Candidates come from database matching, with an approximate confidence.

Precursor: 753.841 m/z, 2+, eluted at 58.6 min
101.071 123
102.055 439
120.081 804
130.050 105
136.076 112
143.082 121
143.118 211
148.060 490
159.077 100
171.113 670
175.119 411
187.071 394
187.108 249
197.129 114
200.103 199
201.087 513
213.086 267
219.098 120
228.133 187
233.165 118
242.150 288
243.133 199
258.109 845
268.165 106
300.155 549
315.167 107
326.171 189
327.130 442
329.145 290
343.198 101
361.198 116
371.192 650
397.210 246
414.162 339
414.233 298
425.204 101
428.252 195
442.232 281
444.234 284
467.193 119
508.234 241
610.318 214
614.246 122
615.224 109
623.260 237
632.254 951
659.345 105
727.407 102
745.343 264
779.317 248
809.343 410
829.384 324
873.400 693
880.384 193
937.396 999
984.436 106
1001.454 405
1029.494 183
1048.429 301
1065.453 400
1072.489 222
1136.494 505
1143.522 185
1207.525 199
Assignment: LGEAAQGAWDM(+15.99)WR, probability 99%
PTMs: oxidation on M11 | Calculated mass: 1505.6721 Da | Backbone bonds with an ion: 11 of 12 | Measured neutral mass: 1505.667 Da | Order taken from the database: L1-G2
Matched peaks:
| m/z | ion |
|---|---|
| 175.119 | y1 |
| 361.198 | y2 |
| 508.234 | y3 |
| 623.260 | y4 |
| 809.343 | y5 |
| 880.384 | y6 |
| 937.396 | y7 |
| 1065.453 | y8 |
| 1136.494 | y9 |
| 1207.525 | y10 |
| 171.113 | b2 |
| 300.155 | b3 |
| 371.192 | b4 |
| 442.232 | b5 |
| 444.234 | y3-CH4SO |
| 745.343 | y5-CH4SO |
| 873.400 | y7-CH4SO |
| 1001.454 | y8-CH4SO |
| 1048.429 | y8-NH3 |
| 1072.489 | y9-CH4SO |
| 143.118 | a2 |
| 343.198 | a4 |
| 414.233 | a5 |
| 258.109 | int(GEA) |
| 329.145 | int(GEAA) |
| 101.071 | Q immonium |
| 102.055 | E immonium |

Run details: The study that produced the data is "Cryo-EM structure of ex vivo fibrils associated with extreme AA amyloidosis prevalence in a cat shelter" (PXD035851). The specimen is from Felis catus. Experimental condition: strain: domestic short hair; material: kidney; health: AA amyloidosis with renal failure; setting: animal shelter. The protein sample was treated with trypsin for digestion. For these measurements the instrument was Q Exactive and fragmentation was done by HCD.